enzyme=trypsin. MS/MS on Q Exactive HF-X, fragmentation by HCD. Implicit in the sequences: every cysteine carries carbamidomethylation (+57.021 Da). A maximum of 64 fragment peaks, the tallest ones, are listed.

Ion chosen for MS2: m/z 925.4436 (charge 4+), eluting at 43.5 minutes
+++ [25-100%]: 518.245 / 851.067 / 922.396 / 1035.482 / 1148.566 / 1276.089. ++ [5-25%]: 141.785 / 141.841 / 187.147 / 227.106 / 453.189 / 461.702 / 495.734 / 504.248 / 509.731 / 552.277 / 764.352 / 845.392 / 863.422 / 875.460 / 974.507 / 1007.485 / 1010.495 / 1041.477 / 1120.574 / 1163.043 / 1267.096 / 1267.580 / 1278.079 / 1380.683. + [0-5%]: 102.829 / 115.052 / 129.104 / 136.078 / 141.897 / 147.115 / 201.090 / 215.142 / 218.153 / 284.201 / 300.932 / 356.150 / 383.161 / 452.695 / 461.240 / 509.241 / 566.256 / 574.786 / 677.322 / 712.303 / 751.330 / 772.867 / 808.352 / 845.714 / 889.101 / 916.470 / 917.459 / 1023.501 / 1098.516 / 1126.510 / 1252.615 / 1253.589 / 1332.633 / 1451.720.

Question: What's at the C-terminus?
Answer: K = lysine.

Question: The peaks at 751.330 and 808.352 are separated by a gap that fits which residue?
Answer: A residue mass of 57.021, that of glycine (G), matches the observed gap of 57.022.

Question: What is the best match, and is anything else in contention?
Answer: MRYDANGNLIPEENNQTEVEKNEFVSSENEAK
P(correct): 0.99
Next best: n/a

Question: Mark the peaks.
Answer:
m/z 129.10: y1-H2O
m/z 136.08: Y immonium
m/z 147.12: y1
m/z 201.09: EA internal
m/z 218.15: y2
m/z 227.11: PE internal
m/z 356.15: PEE internal
m/z 452.70: b8-H2O^2+
m/z 453.19: b8-NH3^2+
m/z 461.24: y4
m/z 461.70: b8^2+
m/z 504.25: y13^3+
m/z 509.24: b9-H2O^2+
m/z 509.73: b9-NH3^2+
m/z 518.25: b9^2+
m/z 574.79: b10^2+
m/z 677.32: y6
m/z 712.30: PEENNQ internal
m/z 751.33: b6
m/z 764.35: y7
m/z 808.35: b7
m/z 851.07: y22^3+
m/z 863.42: y8
m/z 922.40: b8
m/z 1007.49: a9
m/z 1010.50: y9
m/z 1035.48: b9
m/z 1098.52: y19^2+
m/z 1120.57: a10
m/z 1148.57: b10
m/z 1163.04: y20^2+
m/z 1253.59: y11
m/z 1267.10: y22-H2O^2+
m/z 1267.58: y22-NH3^2+
m/z 1276.09: y22^2+
m/z 1332.63: y23^2+

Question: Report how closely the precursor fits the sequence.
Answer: The theoretical m/z is 925.4273, which gives an error of +17.6 ppm.

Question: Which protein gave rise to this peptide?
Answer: Serine protease (CKN69_02795, A0A2R8A4C0, Carnobacterium divergens), residues 1 to 32 (other genes whose proteins hold it: 1).

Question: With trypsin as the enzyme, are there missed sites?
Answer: 2 missed, following R2 and K21.